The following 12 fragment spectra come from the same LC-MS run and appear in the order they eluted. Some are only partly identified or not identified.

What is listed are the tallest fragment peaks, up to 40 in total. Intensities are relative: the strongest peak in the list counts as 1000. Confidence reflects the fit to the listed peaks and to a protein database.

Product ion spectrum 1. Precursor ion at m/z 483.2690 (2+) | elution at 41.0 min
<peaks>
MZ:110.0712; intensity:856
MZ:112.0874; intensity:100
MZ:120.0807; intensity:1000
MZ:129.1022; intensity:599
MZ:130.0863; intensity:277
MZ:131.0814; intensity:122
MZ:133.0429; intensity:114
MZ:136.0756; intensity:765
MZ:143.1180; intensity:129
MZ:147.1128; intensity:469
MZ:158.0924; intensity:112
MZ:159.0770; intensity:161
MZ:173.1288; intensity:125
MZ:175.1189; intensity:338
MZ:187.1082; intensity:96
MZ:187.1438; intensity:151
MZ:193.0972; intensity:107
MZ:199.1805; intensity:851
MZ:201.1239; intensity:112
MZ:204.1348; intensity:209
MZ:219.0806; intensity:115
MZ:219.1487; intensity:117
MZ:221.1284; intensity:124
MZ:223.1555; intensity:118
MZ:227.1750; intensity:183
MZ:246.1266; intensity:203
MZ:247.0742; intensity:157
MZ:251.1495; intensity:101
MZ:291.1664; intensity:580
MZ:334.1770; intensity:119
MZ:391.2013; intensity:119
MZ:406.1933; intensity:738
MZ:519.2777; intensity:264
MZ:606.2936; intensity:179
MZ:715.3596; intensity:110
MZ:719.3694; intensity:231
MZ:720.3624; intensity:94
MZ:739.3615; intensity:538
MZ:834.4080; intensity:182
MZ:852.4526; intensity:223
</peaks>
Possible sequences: {"ILGYIN[+0.9840]SGK": 0.99}
Molecular formula: C44H72N10O14
Peak annotations:
y1-18: 129.1022
y1-17: 130.0863
imm(Y): 136.0756
y1: 147.1128
y2-17: 187.1082
a2: 199.1805
y2: 204.1348
b2: 227.1750
y3: 291.1664
int(LGY): 334.1770
y4: 406.1933
y5: 519.2777
y7: 739.3615
y8: 852.4526

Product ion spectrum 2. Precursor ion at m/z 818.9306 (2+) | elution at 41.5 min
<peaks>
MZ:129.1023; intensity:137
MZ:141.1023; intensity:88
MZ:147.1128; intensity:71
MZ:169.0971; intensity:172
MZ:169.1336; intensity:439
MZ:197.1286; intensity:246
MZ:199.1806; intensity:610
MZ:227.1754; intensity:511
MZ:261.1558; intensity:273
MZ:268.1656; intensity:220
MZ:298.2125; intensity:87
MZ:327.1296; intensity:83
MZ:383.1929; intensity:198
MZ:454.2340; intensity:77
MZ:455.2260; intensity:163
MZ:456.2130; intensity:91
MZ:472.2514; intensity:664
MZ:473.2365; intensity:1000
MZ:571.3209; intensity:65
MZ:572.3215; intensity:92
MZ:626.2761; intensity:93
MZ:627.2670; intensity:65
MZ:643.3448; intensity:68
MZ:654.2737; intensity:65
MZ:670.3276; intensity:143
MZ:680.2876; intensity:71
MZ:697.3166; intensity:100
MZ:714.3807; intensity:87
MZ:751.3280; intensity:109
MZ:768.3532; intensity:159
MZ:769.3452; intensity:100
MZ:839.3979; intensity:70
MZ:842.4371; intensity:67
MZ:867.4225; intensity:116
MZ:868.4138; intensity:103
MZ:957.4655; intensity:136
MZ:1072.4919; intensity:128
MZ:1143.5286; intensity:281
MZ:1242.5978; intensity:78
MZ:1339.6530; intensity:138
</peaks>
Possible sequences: {"LIAPVADN[+0.9840]EAAVPNNK": 0.60, "LIAPVADNEAAVPN[+0.9840]NK": 0.25, "anything else": 0.15}
Peak annotations for the first candidate:
y1-18: 129.1023
int(AP-28): 141.1023
y1: 147.1128
int(AP): 169.0971
int(PV-28): 169.1336
int(PV): 197.1286
a2: 199.1806
b2: 227.1754
y2: 261.1558
int(APV): 268.1656
b3: 298.2125
int(PVAD): 383.1929
y4-17: 455.2260
y4: 472.2514
y5: 571.3209
int(PVADN[+0.9840]E): 627.2670
y13^2: 670.3276
y8: 842.4371
y9: 957.4655
y10: 1072.4919
y11: 1143.5286
y12: 1242.5978
y13: 1339.6530

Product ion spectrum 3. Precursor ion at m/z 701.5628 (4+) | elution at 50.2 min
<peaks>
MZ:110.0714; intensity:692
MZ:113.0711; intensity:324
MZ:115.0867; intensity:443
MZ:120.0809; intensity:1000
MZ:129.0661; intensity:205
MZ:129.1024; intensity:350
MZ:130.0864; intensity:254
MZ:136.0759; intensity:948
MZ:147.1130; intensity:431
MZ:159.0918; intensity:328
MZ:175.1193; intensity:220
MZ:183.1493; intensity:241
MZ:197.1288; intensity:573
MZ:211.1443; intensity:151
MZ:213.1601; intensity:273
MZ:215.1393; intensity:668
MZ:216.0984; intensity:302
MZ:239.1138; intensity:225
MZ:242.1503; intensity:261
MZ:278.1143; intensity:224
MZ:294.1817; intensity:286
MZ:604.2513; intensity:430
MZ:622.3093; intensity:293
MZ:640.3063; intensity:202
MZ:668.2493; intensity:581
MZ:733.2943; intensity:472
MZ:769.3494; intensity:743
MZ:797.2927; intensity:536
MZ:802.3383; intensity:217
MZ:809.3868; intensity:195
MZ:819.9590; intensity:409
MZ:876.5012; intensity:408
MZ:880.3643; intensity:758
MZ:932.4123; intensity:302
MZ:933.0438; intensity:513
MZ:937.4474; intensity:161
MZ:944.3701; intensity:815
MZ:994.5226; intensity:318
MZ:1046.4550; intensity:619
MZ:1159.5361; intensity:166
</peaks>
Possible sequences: {"EIRSQLEC[+57.0215]HSDQNMHQAEEWFK selected as M+1": 0.40, "EIRSQLEC[+57.0215]HSDQN[+0.9840]MHQAEEWFK": 0.15, "anything else": 0.45}
Peak annotations for the first candidate:
imm(H): 110.0714
imm(F): 120.0809
y1-18: 129.1024
y1-17: 130.0864
y1: 147.1130
imm(W): 159.0918
a2: 215.1393
y2: 294.1817
y6: 809.3868
y7: 937.4474

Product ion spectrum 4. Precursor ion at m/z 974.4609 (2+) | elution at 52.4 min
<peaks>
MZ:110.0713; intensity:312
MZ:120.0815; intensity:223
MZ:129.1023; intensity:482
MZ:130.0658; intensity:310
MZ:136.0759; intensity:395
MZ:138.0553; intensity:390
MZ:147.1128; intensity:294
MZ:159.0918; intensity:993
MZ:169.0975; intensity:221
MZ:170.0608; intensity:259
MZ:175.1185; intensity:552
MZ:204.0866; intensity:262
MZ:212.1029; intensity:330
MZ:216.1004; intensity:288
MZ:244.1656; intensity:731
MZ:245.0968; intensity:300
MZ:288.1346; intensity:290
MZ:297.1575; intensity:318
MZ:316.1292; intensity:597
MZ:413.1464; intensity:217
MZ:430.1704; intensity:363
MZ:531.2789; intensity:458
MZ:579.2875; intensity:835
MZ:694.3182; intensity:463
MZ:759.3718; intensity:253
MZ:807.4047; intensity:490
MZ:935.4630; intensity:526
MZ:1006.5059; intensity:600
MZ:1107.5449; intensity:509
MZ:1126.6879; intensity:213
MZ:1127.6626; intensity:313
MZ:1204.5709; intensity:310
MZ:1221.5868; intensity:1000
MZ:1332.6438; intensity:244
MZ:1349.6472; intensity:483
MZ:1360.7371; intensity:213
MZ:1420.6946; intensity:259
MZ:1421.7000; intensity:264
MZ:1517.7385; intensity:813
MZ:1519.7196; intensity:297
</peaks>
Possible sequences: {"WENPAQNTAQLDQFER selected as M+1": 0.99}
Molecular formula: C84H123N25O29
Peak annotations:
imm(F): 120.0815
imm(W): 159.0918
int(PA): 169.0975
y1: 175.1185
int(NP): 212.1029
int(NT): 216.1004
a2: 288.1346
int(PAQ): 297.1575
b2: 316.1292
b3-17: 413.1464
b3: 430.1704
y4: 579.2875
y5: 694.3182
y13^2: 759.3718
y6: 807.4047
y7: 935.4630
y8: 1006.5059
y9: 1107.5449
y10-17: 1204.5709
y10: 1221.5868
y11: 1349.6472
y12: 1420.6946
y12+i: 1421.7000
y13: 1517.7385

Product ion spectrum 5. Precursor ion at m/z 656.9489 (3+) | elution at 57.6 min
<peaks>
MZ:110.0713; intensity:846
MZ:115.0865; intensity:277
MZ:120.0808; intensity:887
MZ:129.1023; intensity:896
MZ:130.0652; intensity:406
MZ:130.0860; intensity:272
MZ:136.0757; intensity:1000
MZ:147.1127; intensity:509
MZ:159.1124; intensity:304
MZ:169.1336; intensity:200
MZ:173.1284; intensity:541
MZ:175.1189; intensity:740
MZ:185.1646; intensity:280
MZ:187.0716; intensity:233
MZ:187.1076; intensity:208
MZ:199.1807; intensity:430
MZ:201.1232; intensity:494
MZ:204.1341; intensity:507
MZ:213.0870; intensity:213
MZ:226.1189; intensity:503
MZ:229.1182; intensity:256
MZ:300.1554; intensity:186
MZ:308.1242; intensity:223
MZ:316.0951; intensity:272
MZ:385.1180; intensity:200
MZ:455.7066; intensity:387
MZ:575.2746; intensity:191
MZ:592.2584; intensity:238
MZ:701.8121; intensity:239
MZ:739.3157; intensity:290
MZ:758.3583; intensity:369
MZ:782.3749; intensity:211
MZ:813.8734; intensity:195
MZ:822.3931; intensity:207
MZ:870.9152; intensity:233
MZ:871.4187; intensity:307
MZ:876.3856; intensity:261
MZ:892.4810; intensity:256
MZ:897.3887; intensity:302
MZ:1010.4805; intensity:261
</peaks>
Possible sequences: {"EGM[+15.9949]SIVEAMEHFGSEN[+0.9840]GK": 0.70, "EGMSIVEAM[+15.9949]EHFGSEN[+0.9840]GK": 0.15}
Peak annotations for the first candidate:
imm(H): 110.0713
imm(F): 120.0808
y1-18: 129.1023
y1-17: 130.0860
y1: 147.1127
b2: 187.0716
y2-17: 187.1076
y2: 204.1341
int(VEA): 300.1554
b3-18: 316.0951
y6: 592.2584
y8: 876.3856

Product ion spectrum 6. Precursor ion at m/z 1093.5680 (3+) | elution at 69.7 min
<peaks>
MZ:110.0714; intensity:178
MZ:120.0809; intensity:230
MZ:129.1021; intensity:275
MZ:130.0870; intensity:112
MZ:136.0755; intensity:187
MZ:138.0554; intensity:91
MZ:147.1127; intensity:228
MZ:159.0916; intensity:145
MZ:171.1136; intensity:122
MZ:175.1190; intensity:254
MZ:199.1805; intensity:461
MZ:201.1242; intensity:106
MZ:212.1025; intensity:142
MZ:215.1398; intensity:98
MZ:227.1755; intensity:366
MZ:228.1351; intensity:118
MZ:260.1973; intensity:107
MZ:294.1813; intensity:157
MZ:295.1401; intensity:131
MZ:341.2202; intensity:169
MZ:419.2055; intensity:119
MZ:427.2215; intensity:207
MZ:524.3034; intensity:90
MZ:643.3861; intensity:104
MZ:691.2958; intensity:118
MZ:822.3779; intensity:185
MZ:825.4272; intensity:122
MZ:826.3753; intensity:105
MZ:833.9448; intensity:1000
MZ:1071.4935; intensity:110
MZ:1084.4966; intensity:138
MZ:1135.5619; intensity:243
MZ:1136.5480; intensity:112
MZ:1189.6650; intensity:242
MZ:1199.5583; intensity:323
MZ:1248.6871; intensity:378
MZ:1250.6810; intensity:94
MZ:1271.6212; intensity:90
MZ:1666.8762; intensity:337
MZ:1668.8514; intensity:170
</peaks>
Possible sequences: {"IINPTLDSLTLEWDPPSHPNGILTEYTLK selected as M+1": 0.85, "anything else": 0.15}
Molecular formula: C150H233N35O47
Peak annotations:
imm(H): 110.0714
y1-18: 129.1021
y1-17: 130.0870
imm(Y): 136.0755
y1: 147.1127
imm(W): 159.0916
int(GI): 171.1136
a2: 199.1805
int(SL): 201.1242
int(NP): 212.1025
int(TL): 215.1398
b2: 227.1755
int(IN): 228.1351
y2: 260.1973
b3: 341.2202
int(PPSH): 419.2055
int(PTLD): 427.2215
y4: 524.3034
y15-17^2: 825.4272
y15^2: 833.9448
y11: 1248.6871
y15: 1666.8762

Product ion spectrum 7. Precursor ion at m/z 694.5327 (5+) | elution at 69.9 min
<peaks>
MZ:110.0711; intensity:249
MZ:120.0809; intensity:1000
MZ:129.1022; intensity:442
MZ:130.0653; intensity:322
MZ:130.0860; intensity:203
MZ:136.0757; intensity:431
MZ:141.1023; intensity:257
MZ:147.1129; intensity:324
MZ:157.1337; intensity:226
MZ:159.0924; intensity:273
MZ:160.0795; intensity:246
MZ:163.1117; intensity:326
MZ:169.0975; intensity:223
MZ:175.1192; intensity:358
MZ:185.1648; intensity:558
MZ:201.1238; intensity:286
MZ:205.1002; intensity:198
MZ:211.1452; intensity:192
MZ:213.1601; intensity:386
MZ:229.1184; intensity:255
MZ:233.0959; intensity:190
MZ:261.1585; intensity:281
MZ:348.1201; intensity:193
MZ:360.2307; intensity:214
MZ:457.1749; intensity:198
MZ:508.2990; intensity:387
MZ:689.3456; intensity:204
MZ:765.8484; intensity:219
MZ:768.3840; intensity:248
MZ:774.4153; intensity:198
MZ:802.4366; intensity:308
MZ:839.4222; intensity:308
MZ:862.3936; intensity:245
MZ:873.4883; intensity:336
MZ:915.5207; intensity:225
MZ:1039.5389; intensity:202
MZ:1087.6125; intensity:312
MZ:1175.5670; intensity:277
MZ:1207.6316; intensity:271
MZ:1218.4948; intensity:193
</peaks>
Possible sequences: {"LDNLHSC[+57.0215]FC[+57.0215]ALQALIDSC[+57.0215]AAPASLAMEPHVR selected as M+1": 0.90}
Molecular formula: C147H235N43O46S4
Peak annotations:
imm(H): 110.0711
imm(F): 120.0809
y1: 175.1192
a2: 201.1238
b2: 229.1184
y4: 508.2990
b13^2: 765.8484
y6: 768.3840
y7: 839.4222
y9: 1039.5389
y11: 1207.6316
b10: 1218.4948

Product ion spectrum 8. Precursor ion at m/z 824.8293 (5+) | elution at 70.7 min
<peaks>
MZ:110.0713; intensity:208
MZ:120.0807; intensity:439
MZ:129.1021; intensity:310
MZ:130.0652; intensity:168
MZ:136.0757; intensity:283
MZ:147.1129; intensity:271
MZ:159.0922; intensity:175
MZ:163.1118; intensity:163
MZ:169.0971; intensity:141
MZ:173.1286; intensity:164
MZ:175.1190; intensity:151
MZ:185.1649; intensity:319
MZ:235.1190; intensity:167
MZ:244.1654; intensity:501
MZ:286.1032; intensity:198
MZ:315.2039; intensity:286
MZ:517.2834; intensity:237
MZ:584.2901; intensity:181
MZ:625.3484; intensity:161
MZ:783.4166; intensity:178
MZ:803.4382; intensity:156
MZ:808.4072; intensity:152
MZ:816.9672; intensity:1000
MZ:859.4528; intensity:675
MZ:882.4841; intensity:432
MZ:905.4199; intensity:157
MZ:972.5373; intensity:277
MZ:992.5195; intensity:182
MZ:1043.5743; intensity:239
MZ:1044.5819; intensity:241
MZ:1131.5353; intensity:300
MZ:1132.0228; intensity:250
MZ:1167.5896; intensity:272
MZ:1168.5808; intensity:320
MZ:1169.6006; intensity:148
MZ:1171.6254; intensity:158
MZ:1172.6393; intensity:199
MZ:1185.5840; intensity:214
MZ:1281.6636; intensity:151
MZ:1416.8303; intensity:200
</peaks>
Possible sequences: {"AVGHIN[+0.9840]NTIAPALVSSGLSVVEQEKLDNLMLELDGTENK": 0.30, "AVGHINN[+0.9840]TIAPALVSSGLSVVEQEKLDNLMLELDGTENK": 0.25, "anything else": 0.45}
Peak annotations for the first candidate:
imm(H): 110.0713
y1-18: 129.1021
y1: 147.1129
b8: 808.4072
y8: 905.4199
b10: 992.5195
y10-18: 1131.5353

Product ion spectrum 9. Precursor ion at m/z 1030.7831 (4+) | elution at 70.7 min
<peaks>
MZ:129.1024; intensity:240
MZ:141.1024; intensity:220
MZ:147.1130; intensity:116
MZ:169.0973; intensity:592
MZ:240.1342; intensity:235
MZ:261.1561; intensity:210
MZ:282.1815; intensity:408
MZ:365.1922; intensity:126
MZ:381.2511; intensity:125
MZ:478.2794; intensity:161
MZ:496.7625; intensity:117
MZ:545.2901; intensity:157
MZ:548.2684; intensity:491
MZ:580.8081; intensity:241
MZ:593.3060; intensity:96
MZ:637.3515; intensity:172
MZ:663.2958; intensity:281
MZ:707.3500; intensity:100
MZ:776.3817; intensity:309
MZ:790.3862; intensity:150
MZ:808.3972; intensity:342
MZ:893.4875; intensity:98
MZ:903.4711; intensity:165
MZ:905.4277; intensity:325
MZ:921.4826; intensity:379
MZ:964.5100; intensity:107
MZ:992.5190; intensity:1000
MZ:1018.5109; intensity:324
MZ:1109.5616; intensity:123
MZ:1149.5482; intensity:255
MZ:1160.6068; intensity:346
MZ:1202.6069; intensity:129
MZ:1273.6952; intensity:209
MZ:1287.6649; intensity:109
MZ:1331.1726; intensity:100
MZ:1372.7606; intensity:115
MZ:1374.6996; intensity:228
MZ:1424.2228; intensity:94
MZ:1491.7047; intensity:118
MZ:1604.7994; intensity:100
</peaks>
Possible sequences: {"AVGHIN[+0.9840]NTIAPALVSSGLSVVEQEKLDNLMLELDGTENK": 0.90, "AVGHINN[+0.9840]TIAPALVSSGLSVVEQEKLDNLMLELDGTENK": 0.05}
Molecular formula: C177H295N47O63S
Peak annotations for the first candidate:
y1-18: 129.1024
int(AP-28): 141.1024
y1: 147.1130
int(AP): 169.0973
int(APA): 240.1342
y2: 261.1561
int(IAP): 282.1815
b4: 365.1922
int(PALV): 381.2511
b5: 478.2794
b10^2: 496.7625
b11^2: 545.2901
y5: 548.2684
b12^2: 580.8081
b6: 593.3060
b13^2: 637.3515
y6: 663.2958
b7: 707.3500
y7: 776.3817
b8-18: 790.3862
b8: 808.3972
b19-18^2: 893.4875
b9-18: 903.4711
y8: 905.4277
b9: 921.4826
b10: 992.5190
y9: 1018.5109
y19^2: 1109.5616
y10: 1149.5482
b12: 1160.6068
y21^2: 1202.6069
b13: 1273.6952
y23^2: 1287.6649
y24^2: 1331.1726
b14: 1372.7606
y25^2: 1374.6996
y26^2: 1424.2228
y13: 1491.7047
y14: 1604.7994

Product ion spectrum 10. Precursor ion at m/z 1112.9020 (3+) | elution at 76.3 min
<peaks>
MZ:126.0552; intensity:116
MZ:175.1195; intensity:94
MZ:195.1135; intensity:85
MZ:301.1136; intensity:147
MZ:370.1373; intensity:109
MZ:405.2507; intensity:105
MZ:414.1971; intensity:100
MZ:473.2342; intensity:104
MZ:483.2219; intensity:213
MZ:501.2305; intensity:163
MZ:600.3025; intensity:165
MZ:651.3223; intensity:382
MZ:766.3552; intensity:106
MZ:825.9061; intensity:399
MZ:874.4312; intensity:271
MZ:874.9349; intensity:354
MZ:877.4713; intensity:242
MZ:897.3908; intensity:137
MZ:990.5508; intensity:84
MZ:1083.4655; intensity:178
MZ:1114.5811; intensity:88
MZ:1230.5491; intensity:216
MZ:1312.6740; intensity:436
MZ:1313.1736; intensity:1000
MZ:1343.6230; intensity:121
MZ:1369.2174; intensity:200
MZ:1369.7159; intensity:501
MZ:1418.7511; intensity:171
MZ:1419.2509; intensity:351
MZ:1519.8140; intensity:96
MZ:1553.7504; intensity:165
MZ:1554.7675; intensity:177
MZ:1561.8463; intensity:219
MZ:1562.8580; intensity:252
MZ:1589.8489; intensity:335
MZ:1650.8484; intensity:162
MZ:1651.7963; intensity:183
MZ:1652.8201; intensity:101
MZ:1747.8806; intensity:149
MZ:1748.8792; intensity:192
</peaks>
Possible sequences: {"N[+0.9840]GQSLVLPC[+57.0215]RPPVGLPPPIIFWMDNSFQR": 0.95}
Molecular formula: C153H234N40O40S2
Peak annotations:
y1: 175.1195
int(PP): 195.1135
b3: 301.1136
b4-18: 370.1373
int(LPPP): 405.2507
a5: 473.2342
b5-18: 483.2219
b5: 501.2305
b6: 600.3025
y5: 651.3223
y6: 766.3552
y13^2: 825.9061
y14^2: 874.4312
y14^2+i: 874.9349
y7: 897.3908
y8: 1083.4655
y9: 1230.5491
y22^2: 1312.6740
y22^2+i: 1313.1736
y10: 1343.6230
y23^2: 1369.2174
y23^2+i: 1369.7159
y24^2: 1418.7511
y24^2+i: 1419.2509
y12: 1553.7504
a15: 1561.8463
a15+i: 1562.8580
b15: 1589.8489
y14: 1747.8806
y14+i: 1748.8792

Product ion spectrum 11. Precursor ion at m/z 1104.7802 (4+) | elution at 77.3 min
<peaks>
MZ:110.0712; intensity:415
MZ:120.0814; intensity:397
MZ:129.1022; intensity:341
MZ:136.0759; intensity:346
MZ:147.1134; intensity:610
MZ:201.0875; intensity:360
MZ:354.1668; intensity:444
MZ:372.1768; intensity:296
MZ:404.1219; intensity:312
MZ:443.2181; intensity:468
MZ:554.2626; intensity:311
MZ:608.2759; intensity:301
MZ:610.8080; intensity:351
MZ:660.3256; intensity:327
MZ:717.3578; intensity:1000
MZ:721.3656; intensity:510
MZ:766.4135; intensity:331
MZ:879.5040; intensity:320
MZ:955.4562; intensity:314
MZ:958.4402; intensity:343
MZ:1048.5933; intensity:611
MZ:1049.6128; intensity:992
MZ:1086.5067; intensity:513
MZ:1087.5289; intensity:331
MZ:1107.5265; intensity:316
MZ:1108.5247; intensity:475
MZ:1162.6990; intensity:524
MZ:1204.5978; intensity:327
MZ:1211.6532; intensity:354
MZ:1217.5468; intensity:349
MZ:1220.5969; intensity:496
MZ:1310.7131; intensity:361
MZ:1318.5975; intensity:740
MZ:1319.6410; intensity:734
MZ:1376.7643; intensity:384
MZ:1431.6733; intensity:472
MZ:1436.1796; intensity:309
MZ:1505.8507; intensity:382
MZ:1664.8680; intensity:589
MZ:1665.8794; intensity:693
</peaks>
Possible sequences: {"AAEQAHLWAELVFLYDKYEEYDNAIITMMTHPTDAWK selected as M+2": 0.80, "AAEQAHLWAELVFLYDKYEEYDN[+0.9840]AIITMMTHPTDAWK selected as M+1": 0.10}
Peak annotations for the first candidate:
imm(H): 110.0712
imm(F): 120.0814
y1-18: 129.1022
imm(Y): 136.0759
y1: 147.1134
int(AE): 201.0875
b10^2: 554.2626
b6: 608.2759
b11^2: 610.8080
y6: 717.3578
b7: 721.3656
y8: 955.4562
y9: 1086.5067
b10: 1107.5265
b10+i: 1108.5247
y10: 1217.5468
b11: 1220.5969
y11: 1318.5975
y12: 1431.6733

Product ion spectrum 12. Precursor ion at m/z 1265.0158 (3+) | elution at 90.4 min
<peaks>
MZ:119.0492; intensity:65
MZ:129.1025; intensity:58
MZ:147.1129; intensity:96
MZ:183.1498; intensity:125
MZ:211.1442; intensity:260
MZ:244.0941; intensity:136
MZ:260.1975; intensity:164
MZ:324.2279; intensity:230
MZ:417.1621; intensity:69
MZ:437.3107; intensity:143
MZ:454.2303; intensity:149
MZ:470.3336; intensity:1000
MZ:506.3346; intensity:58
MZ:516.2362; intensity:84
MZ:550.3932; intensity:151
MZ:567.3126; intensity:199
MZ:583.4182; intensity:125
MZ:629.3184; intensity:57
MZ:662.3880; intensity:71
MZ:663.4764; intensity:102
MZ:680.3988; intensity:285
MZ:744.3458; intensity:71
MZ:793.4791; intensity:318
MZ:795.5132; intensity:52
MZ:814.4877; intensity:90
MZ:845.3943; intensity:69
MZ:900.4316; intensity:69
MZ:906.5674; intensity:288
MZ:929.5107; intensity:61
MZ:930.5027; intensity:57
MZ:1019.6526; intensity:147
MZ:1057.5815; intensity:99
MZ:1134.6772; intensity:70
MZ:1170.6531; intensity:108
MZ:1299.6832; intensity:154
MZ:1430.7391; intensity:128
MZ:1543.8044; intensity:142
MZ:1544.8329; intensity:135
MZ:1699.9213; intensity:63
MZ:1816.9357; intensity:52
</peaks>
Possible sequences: {"DQPIILLLLDITPMMGVLDGVLMELQDC[+57.0215]ALPLLK selected as M+2": 0.99}
Molecular formula: C171H292N38O49S4
Peak annotations:
y1-18: 129.1025
y1: 147.1129
int(PI-28): 183.1498
int(PI): 211.1442
b2: 244.0941
y2: 260.1975
int(PII): 324.2279
int(PMMG): 417.1621
int(PIIL): 437.3107
b4: 454.2303
y4: 470.3336
int(PIILL): 550.3932
b5: 567.3126
y5: 583.4182
int(PMMGVL): 629.3184
b6-18: 662.3880
int(PIILLL): 663.4764
b6: 680.3988
b7: 793.4791
y7: 814.4877
b8: 906.5674
y8: 929.5107
b9: 1019.6526
y9: 1057.5815
b10: 1134.6772
y10: 1170.6531
y11: 1299.6832
y12: 1430.7391
y13: 1543.8044
y15: 1699.9213

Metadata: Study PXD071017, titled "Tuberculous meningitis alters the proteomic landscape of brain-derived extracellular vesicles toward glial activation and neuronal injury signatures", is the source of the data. Sampled organism(s): Oryctolagus cuniculus. Brain-derived extracellular vesicles were isolated from young rabbits with tuberculous meningitis (Mycobacterium tuberculosis infection) and from age-matched uninfected controls. Label-free proteomics compared the EV protein content between infected and uninfected animals, with 5 animals per group. Experimental condition: material: brain-derived extracellular vesicles. Proteolytic enzyme: trypsin. Data acquired on Orbitrap Exploris 240.